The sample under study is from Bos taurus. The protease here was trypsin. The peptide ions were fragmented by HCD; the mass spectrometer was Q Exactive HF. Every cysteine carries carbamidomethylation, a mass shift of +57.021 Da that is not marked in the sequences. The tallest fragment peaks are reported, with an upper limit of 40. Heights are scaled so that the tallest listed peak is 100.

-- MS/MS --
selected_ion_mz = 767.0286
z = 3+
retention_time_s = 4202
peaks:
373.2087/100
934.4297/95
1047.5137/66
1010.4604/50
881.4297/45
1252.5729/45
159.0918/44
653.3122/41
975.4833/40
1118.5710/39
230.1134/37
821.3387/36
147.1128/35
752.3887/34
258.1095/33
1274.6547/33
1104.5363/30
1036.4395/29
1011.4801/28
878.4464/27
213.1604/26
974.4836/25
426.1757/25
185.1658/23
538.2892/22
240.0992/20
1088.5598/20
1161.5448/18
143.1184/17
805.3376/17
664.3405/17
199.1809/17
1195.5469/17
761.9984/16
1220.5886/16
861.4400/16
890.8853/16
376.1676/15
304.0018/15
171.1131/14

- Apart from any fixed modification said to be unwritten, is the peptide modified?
  Modifications to report: none.

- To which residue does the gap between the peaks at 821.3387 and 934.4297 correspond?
  Gap of 113.0910 observed, consistent with residue mass 113.0841 for leucine or isoleucine (L/I).

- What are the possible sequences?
  #1 ADYDREALLGGQEEVDEYVK: 99%

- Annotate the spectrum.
  * 143.1184 = int LG-CO
* 147.1128 = y1
* 171.1131 = int LG
* 230.1134 = int QE-CO
* 240.0992 = int QE-H2O
* 258.1095 = int QE
* 538.2892 = y4
* 653.3122 = y5
* 752.3887 = y6
* 821.3387 = b7
* 881.4297 = y7
* 934.4297 = b8
* 975.4833 = y17++
* 1010.4604 = y8
* 1047.5137 = b9
* 1104.5363 = b10
* 1161.5448 = b11
* 1195.5469 = y10
* 1252.5729 = y11

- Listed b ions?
  b7, b8, b9, b10 and b11.

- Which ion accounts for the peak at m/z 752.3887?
  What appears at m/z 752.3887 is y6, namely the last 6 residues (VDEYVK), charge 1+.

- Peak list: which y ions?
  y1, y4, y5, y6, y7, y8, y10, y11 and y17.

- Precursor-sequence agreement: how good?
  The error is -0.5 ppm, given a calculated m/z of 767.0290.